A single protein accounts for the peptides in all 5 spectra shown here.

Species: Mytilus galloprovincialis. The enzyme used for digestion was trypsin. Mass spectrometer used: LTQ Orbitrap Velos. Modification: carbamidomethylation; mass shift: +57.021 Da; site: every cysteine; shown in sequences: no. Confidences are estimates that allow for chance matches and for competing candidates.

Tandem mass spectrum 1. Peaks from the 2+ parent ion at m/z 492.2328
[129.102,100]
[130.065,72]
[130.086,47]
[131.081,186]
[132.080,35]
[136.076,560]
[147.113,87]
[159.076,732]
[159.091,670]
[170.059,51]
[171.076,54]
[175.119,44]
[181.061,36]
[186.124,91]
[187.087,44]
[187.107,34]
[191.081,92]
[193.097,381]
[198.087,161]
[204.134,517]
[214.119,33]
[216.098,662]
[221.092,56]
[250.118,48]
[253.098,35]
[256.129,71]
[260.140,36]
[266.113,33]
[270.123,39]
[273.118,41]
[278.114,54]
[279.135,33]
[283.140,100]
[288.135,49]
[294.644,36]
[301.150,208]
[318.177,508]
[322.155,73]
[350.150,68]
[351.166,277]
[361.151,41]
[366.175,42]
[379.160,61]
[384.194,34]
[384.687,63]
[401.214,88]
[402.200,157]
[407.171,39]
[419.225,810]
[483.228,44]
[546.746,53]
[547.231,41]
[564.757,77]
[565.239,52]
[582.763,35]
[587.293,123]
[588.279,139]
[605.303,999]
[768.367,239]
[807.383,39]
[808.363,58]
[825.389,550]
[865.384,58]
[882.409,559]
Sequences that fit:
#1 TGGYWTNGK, probability 99%
Interpreted peaks:
605.30 y5
419.23 y4
159.08 b2
159.09 imm(W)
216.10 b3
136.08 imm(Y)
882.41 y8
825.39 y7
204.13 y2
318.18 y3
193.10 GY-28 internal
351.17 a4
768.37 y6
301.15 y3-17
131.08 a2
198.09 b3-18
402.20 y4-17
588.28 y5-17
587.29 y5-18
129.10 y1-18
186.12 y2-18
401.21 y4-18
147.11 y1
322.16 YW-28 internal
350.15 YW internal
384.69 y6(2+)
379.16 b4
808.36 y7-17
865.38 y8-17
221.09 GY internal
278.11 GGY internal
565.24 b5
288.14 WT internal
130.09 y1-17
483.23 precursor-18(2+)
273.12 TNG internal
361.15 b4-18
547.23 b5-18
270.12 WT-18 internal
807.38 y7-18
407.17 GYW internal
294.64 y5-17(2+)
260.14 WT-28 internal
187.11 y2-17

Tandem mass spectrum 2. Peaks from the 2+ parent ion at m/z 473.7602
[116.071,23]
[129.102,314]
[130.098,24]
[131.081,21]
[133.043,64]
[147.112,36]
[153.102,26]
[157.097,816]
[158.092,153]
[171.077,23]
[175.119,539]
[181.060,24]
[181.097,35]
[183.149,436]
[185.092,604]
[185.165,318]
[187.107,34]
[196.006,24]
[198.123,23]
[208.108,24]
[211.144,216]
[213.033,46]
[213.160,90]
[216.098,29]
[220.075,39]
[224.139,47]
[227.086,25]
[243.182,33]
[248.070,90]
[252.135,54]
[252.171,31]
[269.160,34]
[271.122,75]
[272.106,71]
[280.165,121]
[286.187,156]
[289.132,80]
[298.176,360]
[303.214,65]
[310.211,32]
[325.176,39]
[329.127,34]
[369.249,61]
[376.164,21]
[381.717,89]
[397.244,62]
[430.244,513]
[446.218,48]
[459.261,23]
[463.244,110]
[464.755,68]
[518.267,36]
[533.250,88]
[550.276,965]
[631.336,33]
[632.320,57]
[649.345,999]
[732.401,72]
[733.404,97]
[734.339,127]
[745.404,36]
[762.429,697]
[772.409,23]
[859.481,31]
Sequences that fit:
#1 SPLVSCKR, probability 99%
Interpreted peaks:
649.35 y5
550.28 y4
157.10 a2
762.43 y6
185.09 b2
175.12 y1
430.24 y7(2+)
183.15 PL-28 internal
298.18 b3
185.17 LV-28 internal
211.14 PL internal
286.19 y2-17
158.09 y1-17
280.17 b3-18
463.24 y3
213.16 LV internal
248.07 SC internal
381.72 y6(2+)
533.25 y4-17
289.13 CK internal
464.76 precursor-18(2+)
303.21 y2
133.04 imm(C(cam))
397.24 b4
369.25 a4
632.32 y5-17
446.22 y3-17
325.18 y5(2+)
220.08 SC-28 internal
745.40 y6-17
187.11 VS internal
631.34 y5-18
310.21 PLV internal
859.48 y7
772.41 b7
376.16 SCK internal

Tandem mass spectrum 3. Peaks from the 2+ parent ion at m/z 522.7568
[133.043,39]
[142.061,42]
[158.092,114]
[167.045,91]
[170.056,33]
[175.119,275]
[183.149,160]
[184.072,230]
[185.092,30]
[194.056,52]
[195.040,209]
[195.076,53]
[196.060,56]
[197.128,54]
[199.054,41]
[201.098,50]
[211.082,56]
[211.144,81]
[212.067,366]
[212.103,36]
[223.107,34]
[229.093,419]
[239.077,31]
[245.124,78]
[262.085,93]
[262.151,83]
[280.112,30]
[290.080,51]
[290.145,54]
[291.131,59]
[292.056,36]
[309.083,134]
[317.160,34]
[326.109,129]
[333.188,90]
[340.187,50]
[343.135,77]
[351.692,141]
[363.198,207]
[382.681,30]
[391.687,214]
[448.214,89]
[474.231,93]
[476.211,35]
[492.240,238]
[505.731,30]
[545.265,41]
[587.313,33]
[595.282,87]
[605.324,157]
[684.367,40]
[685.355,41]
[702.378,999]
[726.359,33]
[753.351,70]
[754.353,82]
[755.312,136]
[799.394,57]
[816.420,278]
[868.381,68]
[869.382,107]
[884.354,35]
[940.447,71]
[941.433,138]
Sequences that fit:
#1 NNNPLETSR, probability 99%
Interpreted peaks:
702.38 y6
229.09 b2
212.07 b2-17
816.42 y7
175.12 y1
492.24 y4
363.20 y3
183.15 PL-28 internal
605.32 y5
351.69 y6(2+)
326.11 b3-17
158.09 y1-17
474.23 y4-18
262.15 y2
211.14 PL internal
245.12 y2-17
343.14 b3
799.39 y7-17
211.08 b2-18
340.19 PLE internal
201.10 a2
685.36 y6-17
684.37 y6-18
212.10 NP internal
587.31 y5-18

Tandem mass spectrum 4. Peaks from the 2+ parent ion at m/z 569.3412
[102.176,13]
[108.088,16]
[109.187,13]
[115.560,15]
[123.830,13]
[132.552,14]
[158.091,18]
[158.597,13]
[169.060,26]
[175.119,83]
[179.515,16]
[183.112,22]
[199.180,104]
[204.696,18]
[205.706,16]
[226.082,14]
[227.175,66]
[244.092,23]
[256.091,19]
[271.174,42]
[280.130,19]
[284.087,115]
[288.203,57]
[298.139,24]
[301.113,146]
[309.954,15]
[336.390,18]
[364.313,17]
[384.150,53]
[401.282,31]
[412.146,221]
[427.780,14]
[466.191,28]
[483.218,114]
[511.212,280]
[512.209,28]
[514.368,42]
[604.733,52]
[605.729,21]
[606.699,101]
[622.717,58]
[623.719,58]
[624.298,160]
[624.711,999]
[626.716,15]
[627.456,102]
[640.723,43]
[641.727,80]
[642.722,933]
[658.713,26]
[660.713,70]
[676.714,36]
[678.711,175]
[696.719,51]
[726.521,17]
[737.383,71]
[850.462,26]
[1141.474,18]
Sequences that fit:
#1 (-17.03)-QGDQVLLILR, probability 99%
Interpreted peaks:
511.21 b5
412.15 b4
624.30 b6
301.11 GDQ internal
284.09 b3
483.22 a5
627.46 y5
175.12 y1
737.38 b7
288.20 y2
384.15 a4
514.37 y4
271.17 y2-17
401.28 y3
169.06 b2
850.46 b8
256.09 a3
158.09 y1-17
726.52 y6

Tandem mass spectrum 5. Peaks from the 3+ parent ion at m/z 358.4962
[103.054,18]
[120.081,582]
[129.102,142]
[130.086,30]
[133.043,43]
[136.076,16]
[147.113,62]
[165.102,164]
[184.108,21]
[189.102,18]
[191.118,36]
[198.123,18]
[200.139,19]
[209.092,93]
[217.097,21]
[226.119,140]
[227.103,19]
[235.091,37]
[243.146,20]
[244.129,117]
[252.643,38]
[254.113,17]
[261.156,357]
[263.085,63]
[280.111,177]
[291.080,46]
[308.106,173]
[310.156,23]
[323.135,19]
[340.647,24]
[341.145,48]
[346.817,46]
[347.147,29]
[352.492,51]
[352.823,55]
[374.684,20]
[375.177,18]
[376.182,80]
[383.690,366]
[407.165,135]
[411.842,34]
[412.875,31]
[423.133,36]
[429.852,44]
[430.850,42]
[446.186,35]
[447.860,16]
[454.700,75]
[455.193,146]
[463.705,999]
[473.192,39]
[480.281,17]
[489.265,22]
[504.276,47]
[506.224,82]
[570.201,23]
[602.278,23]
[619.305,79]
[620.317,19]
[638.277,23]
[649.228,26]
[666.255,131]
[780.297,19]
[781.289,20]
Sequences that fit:
#1 FCFDKDNK, probability 99%
Interpreted peaks:
463.71 y7(2+)
120.08 imm(F)
383.69 y6(2+)
261.16 y2
280.11 a2
308.11 b2
455.19 y7-17(2+)
129.10 y1-18
407.17 b6(2+)
244.13 y2-17
506.22 FDKD internal
376.18 y3
619.31 y5
454.70 y7-18(2+)
147.11 y1
352.82 precursor-17(3+)
352.49 precursor-18(3+)
504.28 y4
133.04 imm(C(cam))
252.64 y4(2+)
423.13 CFD internal
130.09 y1-17
340.65 b5-18(2+)
570.20 b4
602.28 y5-17
310.16 y5(2+)
374.68 y6-18(2+)
243.15 y2-18
375.18 y6-17(2+)

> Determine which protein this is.
Uncharacterized protein (MGAL_10B064201, A0A8B6GK39).

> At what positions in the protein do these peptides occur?
FCFDKDNK (101-108), NNNPLETSR (118-126), TGGYWTNGK (134-142), QGDQVLLILR (254-263), SPLVSCKR (275-282).

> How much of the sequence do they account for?
11%, that is 44 of 393 residues.